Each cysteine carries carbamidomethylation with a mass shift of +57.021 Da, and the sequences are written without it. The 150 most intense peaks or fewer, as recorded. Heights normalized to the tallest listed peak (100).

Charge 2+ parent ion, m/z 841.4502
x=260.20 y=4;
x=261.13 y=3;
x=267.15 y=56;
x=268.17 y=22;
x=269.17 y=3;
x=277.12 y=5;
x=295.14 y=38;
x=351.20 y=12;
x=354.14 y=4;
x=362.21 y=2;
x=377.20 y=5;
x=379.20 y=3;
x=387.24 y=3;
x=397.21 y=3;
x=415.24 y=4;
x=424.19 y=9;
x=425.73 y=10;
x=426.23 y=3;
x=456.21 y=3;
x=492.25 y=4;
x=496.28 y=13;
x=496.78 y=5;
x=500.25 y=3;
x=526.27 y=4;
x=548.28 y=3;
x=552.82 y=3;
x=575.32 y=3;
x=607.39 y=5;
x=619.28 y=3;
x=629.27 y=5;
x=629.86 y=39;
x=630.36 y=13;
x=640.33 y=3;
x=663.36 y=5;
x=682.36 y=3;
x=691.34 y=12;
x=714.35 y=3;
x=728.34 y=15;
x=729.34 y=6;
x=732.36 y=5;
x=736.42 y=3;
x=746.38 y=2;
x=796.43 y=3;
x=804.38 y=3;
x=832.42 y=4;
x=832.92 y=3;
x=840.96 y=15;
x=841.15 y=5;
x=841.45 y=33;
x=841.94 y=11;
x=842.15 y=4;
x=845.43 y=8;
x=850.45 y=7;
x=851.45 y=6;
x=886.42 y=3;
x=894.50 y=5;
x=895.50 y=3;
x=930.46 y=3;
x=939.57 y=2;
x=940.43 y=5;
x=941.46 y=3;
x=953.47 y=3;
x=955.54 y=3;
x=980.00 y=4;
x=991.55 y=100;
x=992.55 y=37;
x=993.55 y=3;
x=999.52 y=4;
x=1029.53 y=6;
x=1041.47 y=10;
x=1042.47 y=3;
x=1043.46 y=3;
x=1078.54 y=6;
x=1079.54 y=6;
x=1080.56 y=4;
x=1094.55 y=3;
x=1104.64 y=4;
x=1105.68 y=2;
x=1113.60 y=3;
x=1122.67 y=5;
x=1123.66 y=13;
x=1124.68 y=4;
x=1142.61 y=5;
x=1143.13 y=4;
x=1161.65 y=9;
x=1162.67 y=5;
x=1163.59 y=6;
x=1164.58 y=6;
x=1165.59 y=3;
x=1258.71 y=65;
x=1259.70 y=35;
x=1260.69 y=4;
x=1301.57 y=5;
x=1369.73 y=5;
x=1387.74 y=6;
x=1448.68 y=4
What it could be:
  FFEPGLPSAEAYLLK, probability 0.90
Theoretical neutral mass: 1680.8763 Da; Precursor error: +5.7 ppm; From protein: O-methyltransferase family protein (MXAN_2296, Q1DA06); Residues: 233-247; Species: Myxococcus xanthus; Measured neutral mass: 1680.886 Da
Assignments: 260.20 = y2; 607.39 = y5; 736.42 = y6; 894.50 = y8; 991.55 = y9; 496.28 = y9(2+); 1104.64 = y10; 552.82 = y10(2+); 1161.65 = y11; 1258.71 = y12; 629.86 = y12(2+); 1387.74 = y13; 295.14 = b2; 424.19 = b3; 691.34 = b6; 1369.73 = y13-18; 267.15 = a2; 268.17 = int PGL; 277.12 = int FE; 397.21 = int EPGL; 456.21 = int PSAEA; 269.17 = int PGL iso1; 496.78 = y9(2+) iso1; 895.50 = y8 iso1; 992.55 = y9 iso1; 993.55 = y9 iso2; 1259.70 = y12 iso1

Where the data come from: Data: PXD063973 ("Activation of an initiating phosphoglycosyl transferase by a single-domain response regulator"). The sample was obtained from Myxococcus xanthus DK 1622. Sample conditions: strain: DK1622 background; material: cells. The protein sample was treated with trypsin for digestion. Mass spectrometer: Orbitrap Exploris 480. Fragmentation method: HCD.